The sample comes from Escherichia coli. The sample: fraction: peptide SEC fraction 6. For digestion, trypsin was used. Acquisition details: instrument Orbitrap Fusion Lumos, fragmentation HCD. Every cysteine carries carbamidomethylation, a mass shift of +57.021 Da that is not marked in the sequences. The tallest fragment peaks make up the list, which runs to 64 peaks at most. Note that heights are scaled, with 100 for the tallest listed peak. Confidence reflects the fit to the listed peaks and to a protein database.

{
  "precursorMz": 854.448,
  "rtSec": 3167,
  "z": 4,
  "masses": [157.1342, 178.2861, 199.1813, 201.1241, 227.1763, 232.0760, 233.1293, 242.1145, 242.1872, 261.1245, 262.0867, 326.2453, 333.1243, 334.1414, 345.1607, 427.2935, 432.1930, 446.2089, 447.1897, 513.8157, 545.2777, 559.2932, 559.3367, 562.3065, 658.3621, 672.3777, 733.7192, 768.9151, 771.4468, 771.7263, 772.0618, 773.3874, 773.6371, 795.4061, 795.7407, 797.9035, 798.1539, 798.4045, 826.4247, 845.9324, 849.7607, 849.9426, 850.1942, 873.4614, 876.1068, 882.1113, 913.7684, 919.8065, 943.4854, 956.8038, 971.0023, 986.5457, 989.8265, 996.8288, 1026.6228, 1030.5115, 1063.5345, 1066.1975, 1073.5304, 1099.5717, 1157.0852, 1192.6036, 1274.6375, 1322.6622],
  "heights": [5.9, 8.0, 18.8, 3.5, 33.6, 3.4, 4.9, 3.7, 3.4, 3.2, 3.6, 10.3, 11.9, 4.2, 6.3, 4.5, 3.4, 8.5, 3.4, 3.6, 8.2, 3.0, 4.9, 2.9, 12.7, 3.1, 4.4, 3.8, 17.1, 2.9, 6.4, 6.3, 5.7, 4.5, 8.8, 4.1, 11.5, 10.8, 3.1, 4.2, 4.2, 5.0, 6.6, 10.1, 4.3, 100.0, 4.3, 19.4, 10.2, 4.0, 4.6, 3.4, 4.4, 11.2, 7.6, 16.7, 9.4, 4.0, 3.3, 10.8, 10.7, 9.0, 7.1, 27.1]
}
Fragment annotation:
m/z 559.3367: y4
m/z 873.4614: y7 +QAD
m/z 986.5457: y8 +I
m/z 562.3065: y9(2+) +H
m/z 545.2777: y13(3+)
m/z 845.9324: y14(2+) +G
m/z 971.0023: y16(2+) +HL
m/z 1099.5717: y19(2+) +GSI
m/z 1157.0852: y20(2+) +N[Deamidated]
m/z 771.7263: y20(3+)
m/z 1192.6036: y21(2+) +A
m/z 795.4061: y21(3+)
m/z 849.7607: y22(3+) +Y
m/z 1322.6622: y23(2+) +P
m/z 882.1113: y23(3+)
m/z 919.8065: y24(3+) +L
m/z 943.4854: y25(3+) +A
m/z 996.8288: y26(3+) +C
m/z 1030.5115: y27(3+) +T
m/z 1063.5345: y28(3+) +V
m/z 227.1763: b2 +IL
m/z 326.2453: b3 +V
m/z 427.2935: b4 +T
m/z 658.3621: b6 +CA
m/z 771.4468: b7 +L
m/z 797.9035: b15-17(2+)
m/z 199.1813: a2
m/z 849.9426: precursor-18(4+)
m/z 850.1942: precursor-17(4+)
m/z 201.1241: int VT
m/z 232.0760: int CA
m/z 233.1293: int PY-28
m/z 261.1245: int PY
m/z 262.0867: int TC
m/z 333.1243: int TCA
m/z 345.1607: int CAL
m/z 432.1930: int VTCA
m/z 446.2089: int TCAL
m/z 447.1897: int PYAN[Deamidated]
m/z 772.0618: y20(3+) M+1
m/z 795.7407: y21(3+) M+1
Proposed peptide: ILVTCALPYAN[Deamidated]GSIHLGHMLEHIQADVWVR (high, 98%)
Calculated mass: 3413.7377 Da | Share of listed intensity explained: 79% | Cleavages seen: 17 of 29 | Source protein: Methionine--tRNA ligase (metG, Q8X7E7) | Taxon: Escherichia coli | Precursor neutral mass: 3413.763 Da